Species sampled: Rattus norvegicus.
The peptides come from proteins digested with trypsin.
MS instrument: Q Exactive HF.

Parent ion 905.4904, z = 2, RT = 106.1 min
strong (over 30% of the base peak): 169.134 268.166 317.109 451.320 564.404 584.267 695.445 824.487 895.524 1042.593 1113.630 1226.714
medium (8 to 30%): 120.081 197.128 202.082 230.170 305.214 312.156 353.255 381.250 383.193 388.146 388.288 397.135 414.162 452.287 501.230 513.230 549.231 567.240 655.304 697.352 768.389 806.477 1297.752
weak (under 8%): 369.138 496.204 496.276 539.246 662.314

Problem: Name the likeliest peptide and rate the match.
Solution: SNDPVALAFAEMLK[TMTpro] 99%

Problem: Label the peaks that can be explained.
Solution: 451.320 y1, 564.404 y2, 695.445 y3, 824.487 y4, 895.524 y5, 1042.593 y6, 1113.630 y7, 1226.714 y8, 1297.752 y9, 202.082 b2, 317.109 b3, 414.162 b4, 513.230 b5, 584.267 b6, 697.352 b7, 768.389 b8, 806.477 y4-H2O, 397.135 b4-NH3, 496.204 b5-NH3, 567.240 b6-NH3, 169.134 int PV-CO, 197.128 int PV, 268.166 int PVA, 312.156 int DPV, 381.250 int PVAL, 383.193 int DPVA, 452.287 int PVALA, 120.081 Imm-F, 305.214 tag ion

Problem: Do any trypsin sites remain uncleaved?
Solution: Missed cleavages: none.

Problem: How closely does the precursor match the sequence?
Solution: Calculation gives m/z 905.4906, hence an error of -0.3 ppm.

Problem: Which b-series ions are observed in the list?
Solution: b2, b3, b4, b5, b6, b7 and b8.